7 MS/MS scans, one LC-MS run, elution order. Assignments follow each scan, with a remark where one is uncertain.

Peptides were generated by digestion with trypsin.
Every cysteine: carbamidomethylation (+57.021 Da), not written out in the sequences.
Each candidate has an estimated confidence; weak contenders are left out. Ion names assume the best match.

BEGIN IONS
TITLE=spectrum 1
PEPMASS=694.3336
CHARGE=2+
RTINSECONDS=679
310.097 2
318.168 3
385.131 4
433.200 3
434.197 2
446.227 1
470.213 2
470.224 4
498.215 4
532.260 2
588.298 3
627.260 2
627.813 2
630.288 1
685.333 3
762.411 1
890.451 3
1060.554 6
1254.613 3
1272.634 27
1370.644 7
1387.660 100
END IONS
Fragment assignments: 433.200: y4 | 890.451: y8 | 1060.554: y10 +GI | 588.298: y11++ +D | 1272.634: y12 +P | 385.131: b4 | 498.215: b5 +I | 627.260: b6 +E | 1254.613: y12-H2O | 627.813: y12-H2O++ | 310.097: b3-H2O | 470.224: a5 | 685.333: p-H2O++ | 1387.660: p
Candidate sequences:
1. DPDGIETKVDGNK (prob. 99%)
Precursor error: -7.2 ppm
Bonds covered: 7 of 12
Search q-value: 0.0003
Peptide ends: one end was not made by the enzyme

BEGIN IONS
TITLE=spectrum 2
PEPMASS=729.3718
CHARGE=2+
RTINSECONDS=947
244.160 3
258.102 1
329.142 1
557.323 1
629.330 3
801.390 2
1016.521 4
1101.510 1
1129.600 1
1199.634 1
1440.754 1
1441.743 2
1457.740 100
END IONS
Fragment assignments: 244.160: y2 +PK | 557.323: y5 +AEL | 801.390: y7 +ED | 1016.521: y9 +SK | 1129.600: y10 +I | 629.330: y12++ +GA | 258.102: b3 +AEG | 329.142: b4 +A | 1457.740: p
Candidate sequences:
1. AEGAISKEDAELPK (prob. 90%)
Precursor error: -8.2 ppm
Bonds covered: 7 of 13
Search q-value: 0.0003
Peptide ends: one end was not made by the enzyme

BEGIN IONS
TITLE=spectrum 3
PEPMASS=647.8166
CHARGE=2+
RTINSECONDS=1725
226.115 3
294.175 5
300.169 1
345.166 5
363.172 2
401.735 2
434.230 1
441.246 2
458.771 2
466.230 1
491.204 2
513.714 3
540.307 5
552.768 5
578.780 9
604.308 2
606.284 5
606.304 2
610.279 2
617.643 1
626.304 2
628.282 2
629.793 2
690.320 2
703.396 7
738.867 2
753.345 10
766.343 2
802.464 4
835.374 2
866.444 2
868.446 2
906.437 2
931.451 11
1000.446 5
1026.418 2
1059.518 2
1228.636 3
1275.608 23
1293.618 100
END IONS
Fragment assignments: 294.175: y2 +FK | 441.246: y3 +F | 604.308: y4 +Y | 931.451: y7 +PET | 466.230: y7++ | 1059.518: y8 +Q | 578.780: y9++ +P | 363.172: b3 +HPQ | 690.320: b6 +PET | 1000.446: b8 +YF | 345.166: b3-H2O | 835.374: b7-H2O | 1293.618: p
Candidate sequences:
1. HPQPETYFFK picked at isotope +1 (prob. 99%)
Bonds covered: 6 of 9
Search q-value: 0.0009

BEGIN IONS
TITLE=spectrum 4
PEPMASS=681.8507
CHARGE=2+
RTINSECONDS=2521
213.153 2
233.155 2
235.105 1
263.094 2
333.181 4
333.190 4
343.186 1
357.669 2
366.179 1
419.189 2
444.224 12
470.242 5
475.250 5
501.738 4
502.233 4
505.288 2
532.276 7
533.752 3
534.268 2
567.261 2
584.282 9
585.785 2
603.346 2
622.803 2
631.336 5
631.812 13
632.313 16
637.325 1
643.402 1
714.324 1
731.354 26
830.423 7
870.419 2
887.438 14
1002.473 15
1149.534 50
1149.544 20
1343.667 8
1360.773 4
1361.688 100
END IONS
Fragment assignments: 333.190: y3 +TGR | 470.242: y4 +H | 584.282: y5 +N | 731.354: y6 +F | 366.179: y6++ | 830.423: y7 +V | 887.438: y8 +G | 444.224: y8++ | 1002.473: y9 +D | 501.738: y9++ | 1149.544: y10 +F | 631.812: y11++ +I | 475.250: b4 | 532.276: b5 +G | 631.336: b6 +V | 567.261: y5-NH3 | 714.324: y6-NH3 | 357.669: y6-NH3++ | 870.419: y8-NH3 | 622.803: y11-H2O++ | 585.785: b11-NH3++ | 603.346: a6 | 1361.688: p | 419.189: internal FDGV | 632.313: y11++ isotope
Candidate sequences:
1. VIFDGVFNHTGR picked at isotope +1 (prob. 99%)
Bonds covered: 9 of 11
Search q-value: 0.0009

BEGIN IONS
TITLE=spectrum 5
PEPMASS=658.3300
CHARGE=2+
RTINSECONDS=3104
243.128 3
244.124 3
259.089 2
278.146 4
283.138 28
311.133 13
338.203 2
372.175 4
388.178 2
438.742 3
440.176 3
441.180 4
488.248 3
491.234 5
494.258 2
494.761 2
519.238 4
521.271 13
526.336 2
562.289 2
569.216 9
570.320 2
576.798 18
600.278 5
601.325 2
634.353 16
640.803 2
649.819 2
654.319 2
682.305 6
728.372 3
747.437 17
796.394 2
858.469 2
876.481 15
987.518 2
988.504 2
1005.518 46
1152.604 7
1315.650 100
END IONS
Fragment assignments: 278.146: y2 +MK | 521.271: y4 +DK | 634.353: y5 +I | 747.437: y6 +L | 876.481: y7 +Q(deam) | 438.742: y7++ | 1005.518: y8 +E | 1152.604: y9 +F | 576.798: y9++ | 311.133: b2 +YF | 440.176: b3 +E | 569.216: b4 +Q(deam) | 682.305: b5 +L | 858.469: y7-H2O | 987.518: y8-H2O | 988.504: y8-NH3 | 494.258: y8-H2O++ | 283.138: a2 | 649.819: p-NH3++ | 1315.650: p | 259.089: internal EQ(deam) | 372.175: internal EQ(deam)L | 488.248: internal IDKM | 519.238: internal FEQ(deam)L
Candidate sequences:
1. YFEQ(deam)LIDKMK (prob. 99%)
Precursor error: -5.7 ppm
Bonds covered: 7 of 9
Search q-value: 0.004

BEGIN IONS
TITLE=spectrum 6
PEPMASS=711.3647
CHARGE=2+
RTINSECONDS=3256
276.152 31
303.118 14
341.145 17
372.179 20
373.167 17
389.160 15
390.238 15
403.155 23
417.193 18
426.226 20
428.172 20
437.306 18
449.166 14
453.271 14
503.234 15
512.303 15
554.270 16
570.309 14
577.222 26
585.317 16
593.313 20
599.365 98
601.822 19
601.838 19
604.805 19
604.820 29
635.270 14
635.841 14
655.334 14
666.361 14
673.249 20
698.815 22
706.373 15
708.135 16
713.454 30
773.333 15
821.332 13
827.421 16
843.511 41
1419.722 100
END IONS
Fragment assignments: 276.152: y2 +EK | 599.365: y5 +PII | 449.166: b4 | 577.222: b5 +Q | 821.332: b7 +ML | 635.841: y11-H2O++ | 437.306: internal LPII
Candidate sequences:
1. MSTEQMLPIIEK picked at isotope +2 (prob. 55%)

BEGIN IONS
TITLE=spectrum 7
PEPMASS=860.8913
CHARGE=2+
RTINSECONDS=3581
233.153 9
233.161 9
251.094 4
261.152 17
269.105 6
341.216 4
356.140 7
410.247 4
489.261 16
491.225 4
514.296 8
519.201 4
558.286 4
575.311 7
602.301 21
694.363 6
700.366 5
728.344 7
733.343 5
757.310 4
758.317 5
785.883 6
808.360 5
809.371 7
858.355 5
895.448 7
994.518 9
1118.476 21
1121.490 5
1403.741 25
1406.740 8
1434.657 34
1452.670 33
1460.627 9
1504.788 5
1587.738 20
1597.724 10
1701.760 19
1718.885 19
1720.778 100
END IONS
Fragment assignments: 356.140: y3 +SYS | 519.201: y4 +Y | 757.310: y6 +HT | 858.355: y7 +T | 1118.476: y9 +PY | 1460.627: y12 +LDN | 489.261: b4 | 700.366: b6 +NP | 1452.670: b12 | 808.360: b13++ +Y | 1434.657: b12-H2O | 1597.724: b13-H2O | 233.161: a2 | 1720.778: p
Candidate sequences:
1. FLLDNPYTHTYSYS (prob. 99%)
Precursor error: -5.8 ppm
Bonds covered: 10 of 13
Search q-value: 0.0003
Protein: Phospholipase A2 (PLA2G1B, P04054)
Peptide ends: one end was not made by the enzyme